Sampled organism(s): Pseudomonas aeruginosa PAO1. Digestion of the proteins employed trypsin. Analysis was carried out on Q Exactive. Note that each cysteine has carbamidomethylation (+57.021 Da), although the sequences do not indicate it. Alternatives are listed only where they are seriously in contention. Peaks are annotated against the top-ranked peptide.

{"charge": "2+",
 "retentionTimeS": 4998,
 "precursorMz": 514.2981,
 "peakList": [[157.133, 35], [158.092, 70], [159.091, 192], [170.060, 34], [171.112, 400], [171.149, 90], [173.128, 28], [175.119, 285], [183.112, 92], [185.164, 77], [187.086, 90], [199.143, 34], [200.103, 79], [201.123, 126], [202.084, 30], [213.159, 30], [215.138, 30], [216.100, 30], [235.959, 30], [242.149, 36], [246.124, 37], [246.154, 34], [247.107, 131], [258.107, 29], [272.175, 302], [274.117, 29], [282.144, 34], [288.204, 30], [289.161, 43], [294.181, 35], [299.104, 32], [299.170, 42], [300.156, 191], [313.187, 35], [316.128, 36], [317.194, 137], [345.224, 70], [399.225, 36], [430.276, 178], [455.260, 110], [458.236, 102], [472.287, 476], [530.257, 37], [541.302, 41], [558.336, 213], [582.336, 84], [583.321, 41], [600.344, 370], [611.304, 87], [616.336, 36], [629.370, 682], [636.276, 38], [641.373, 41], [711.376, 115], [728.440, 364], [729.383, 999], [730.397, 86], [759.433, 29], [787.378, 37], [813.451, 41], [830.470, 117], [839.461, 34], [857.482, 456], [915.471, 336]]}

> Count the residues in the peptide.
10 residues long.

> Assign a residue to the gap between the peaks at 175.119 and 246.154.
The separation is 71.035, consistent with alanine (A) at residue mass 71.037.

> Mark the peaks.
| m/z | ion |
|---|---|
| 629.370 | y6+ |
| 857.482 | y8+ |
| 171.112 | b2+ |
| 728.440 | y7+ |
| 175.119 | y1+ |
| 558.336 | y5+ |
| 300.156 | b3+ |
| 430.276 | y4+ |
| 317.194 | y3+ |
| 158.092 | y1-NH3+ |
| 299.170 | int VAQ |
| 541.302 | y5-NH3+ |
| 399.225 | b4+ |
| 313.187 | int AQI |
| 839.461 | y8-H2O+ |
| 282.144 | b3-H2O+ |
| 246.154 | y2+ |

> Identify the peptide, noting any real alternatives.
GIEVAQIAAR (99%)
Likely also present: IWEQPLSR (2+), giving y4+ 472.287, y5+ 600.344, y6+ 729.383, y7+ 915.471